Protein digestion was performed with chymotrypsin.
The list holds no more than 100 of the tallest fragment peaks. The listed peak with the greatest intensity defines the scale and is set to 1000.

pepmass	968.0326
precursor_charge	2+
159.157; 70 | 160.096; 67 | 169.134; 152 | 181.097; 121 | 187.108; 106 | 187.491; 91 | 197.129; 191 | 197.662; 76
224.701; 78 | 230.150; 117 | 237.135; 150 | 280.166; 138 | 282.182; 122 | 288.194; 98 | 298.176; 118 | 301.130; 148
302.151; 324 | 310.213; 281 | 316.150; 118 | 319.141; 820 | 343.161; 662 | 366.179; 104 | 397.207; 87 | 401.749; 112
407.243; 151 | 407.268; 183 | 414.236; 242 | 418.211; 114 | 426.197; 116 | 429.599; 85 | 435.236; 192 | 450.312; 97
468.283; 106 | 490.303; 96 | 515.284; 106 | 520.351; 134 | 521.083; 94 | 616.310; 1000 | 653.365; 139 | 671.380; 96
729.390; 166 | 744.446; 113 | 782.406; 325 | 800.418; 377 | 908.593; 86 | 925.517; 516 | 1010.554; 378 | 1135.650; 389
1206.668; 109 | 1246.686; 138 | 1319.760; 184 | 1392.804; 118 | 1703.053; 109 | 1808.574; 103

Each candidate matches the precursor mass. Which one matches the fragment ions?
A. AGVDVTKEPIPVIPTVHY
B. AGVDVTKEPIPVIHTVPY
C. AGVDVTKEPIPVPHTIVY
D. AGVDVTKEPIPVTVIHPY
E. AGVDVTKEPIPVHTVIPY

The answer is A, AGVDVTKEPIPVIPTVHY. Matched b and y ions stand at 13 for A, 11 for B, 9 for C, 9 for D and 9 for E.

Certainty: 99%
Labelled peaks: 319.141 (y2+), 418.211 (y3+), 616.310 (y5+), 729.390 (y6+), 925.517 (y8+), 1135.650 (y10+), 1392.804 (y12+), 343.161 (b4+), 671.380 (b7+), 800.418 (b8+), 1010.554 (b10+), 1206.668 (b12+), 1319.760 (b13+), 301.130 (y2-H2O+), 1246.686 (y11-H2O+), 653.365 (b7-H2O+), 782.406 (b8-H2O+), 169.134 (int PV-CO), 197.129 (int PV), 230.150 (int TK), 237.135 (int VH), 280.166 (int PTV-H2O), 298.176 (int PTV), 310.213 (int IPV), 316.150 (int DVT), 407.268 (int PIPV), 435.236 (int PTVH), 468.283 (int KEPI), 520.351 (int PIPVI)